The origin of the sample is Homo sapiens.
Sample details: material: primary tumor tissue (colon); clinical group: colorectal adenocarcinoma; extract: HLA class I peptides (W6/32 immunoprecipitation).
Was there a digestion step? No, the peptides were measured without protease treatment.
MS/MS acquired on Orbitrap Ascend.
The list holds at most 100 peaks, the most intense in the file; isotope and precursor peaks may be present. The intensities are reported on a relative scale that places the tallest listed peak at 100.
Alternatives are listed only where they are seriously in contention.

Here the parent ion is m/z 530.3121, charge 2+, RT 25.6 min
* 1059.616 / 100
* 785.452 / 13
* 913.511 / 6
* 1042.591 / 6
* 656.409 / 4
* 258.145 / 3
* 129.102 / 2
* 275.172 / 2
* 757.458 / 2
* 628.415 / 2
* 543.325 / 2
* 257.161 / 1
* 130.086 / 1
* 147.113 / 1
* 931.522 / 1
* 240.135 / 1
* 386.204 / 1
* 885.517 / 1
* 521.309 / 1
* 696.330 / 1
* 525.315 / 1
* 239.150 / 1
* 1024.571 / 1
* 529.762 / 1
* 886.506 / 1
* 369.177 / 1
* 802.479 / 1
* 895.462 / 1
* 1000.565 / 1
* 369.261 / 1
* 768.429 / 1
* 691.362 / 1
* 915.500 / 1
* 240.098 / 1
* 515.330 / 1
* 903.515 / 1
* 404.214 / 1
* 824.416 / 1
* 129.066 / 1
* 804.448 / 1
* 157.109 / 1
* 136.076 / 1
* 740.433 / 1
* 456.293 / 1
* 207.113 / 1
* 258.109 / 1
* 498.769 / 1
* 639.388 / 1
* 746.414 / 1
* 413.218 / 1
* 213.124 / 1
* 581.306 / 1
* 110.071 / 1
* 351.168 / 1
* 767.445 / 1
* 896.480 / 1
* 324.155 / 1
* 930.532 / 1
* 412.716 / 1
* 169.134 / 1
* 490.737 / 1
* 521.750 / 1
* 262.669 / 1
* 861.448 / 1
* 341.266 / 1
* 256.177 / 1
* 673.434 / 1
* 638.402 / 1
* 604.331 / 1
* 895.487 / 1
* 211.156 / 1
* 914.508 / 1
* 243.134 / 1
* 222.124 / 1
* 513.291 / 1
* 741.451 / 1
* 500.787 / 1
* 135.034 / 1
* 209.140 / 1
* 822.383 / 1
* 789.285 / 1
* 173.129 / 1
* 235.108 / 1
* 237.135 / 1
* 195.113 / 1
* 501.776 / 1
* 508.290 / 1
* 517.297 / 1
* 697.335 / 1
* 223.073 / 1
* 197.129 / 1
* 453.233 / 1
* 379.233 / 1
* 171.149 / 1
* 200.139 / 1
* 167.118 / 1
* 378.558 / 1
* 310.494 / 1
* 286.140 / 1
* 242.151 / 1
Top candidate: RVISSIEQK
Reliability: leaning
Other candidates: RVLSSIEQK [doubtful]
I/L variants: identical fragment masses.
Fragment matches (top candidate):
- 129.102: y1-H2O
- 130.086: y1-NH3
- 147.113: y1
- 239.150: b2-NH3
- 256.177: b2
- 257.161: y2-H2O
- 258.145: y2-NH3
- 275.172: y2
- 341.266: a3
- 369.261: b3
- 386.204: y3-H2O
- 404.214: y3
- 456.293: b4
- 515.330: a5
- 517.297: y4
- 521.309: prec-H2O^2
- 525.315: b5-H2O
- 543.325: b5
- 604.331: y5
- 628.415: a6
- 638.402: b6-H2O
- 639.388: b6-NH3
- 656.409: b6
- 691.362: y6
- 757.458: a7
- 767.445: b7-H2O
- 768.429: b7-NH3
- 785.452: b7
- 804.448: y7
- 885.517: a8
- 896.480: b8-NH3
- 903.515: y8
- 913.511: b8
- 914.508: b8 isotope
- 1059.616: prec